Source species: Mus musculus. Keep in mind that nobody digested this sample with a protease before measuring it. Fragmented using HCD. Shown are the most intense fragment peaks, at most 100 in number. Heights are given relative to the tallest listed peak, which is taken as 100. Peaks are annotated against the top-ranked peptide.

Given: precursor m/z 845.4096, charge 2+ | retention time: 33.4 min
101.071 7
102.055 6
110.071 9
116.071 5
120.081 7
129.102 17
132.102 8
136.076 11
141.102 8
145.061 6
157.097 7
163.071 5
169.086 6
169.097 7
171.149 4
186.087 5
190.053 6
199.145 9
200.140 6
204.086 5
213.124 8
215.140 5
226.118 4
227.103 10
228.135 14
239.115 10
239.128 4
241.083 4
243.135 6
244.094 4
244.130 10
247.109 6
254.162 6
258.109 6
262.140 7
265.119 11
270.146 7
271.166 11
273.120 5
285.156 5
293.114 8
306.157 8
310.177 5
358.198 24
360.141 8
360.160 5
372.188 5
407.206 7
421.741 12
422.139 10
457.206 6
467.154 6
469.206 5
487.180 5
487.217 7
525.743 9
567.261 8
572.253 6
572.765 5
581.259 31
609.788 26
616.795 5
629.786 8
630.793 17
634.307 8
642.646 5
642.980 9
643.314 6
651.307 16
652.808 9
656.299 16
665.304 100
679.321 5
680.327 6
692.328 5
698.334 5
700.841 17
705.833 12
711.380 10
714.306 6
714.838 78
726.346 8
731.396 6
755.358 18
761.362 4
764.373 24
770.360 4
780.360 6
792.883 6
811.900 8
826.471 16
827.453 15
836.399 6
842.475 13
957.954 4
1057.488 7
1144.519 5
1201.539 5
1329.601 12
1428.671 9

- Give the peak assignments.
  163.07 y2 +GS, 262.14 y3 +V, 761.36 y14(2+), 169.10 b2 +AP, 306.16 b3 +H, 407.21 b4 +T, 770.36 b7 +PHE, 1057.49 b9 +TW, 1144.52 b10 +S, 572.77 b10(2+), 1201.54 b11 +G, 1329.60 b12 +Q, 665.30 b12(2+), 1428.67 b13 +V, 714.84 b13(2+), 764.37 b14(2+) +V, 792.88 b15(2+) +G, 145.06 y2-H2O, 244.13 y3-H2O, 656.30 b12-H2O(2+), 705.83 b13-H2O(2+), 141.10 a2, 836.40 parent-H2O(2+), 273.12 internal SGQ, 285.16 internal GQV, 372.19 internal SGQV, 101.07 Q immonium, 102.06 E immonium, 110.07 H immonium

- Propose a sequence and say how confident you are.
  APHTPHETWSGQVVGS (prob. 0.99)

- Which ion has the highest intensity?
  The ion observed at m/z 665.304 is b12(2+). It represents the first 12 residues (APHTPHETWSGQ), charge 2+.

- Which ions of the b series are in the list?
  b2, b3, b4, b7, b9, b10, b11, b12, b13, b14 and b15.

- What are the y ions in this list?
  y2, y3 and y14.

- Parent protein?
  Cold shock domain-containing protein C2 (Csdc2, Q91YQ3), residues 139 to 154.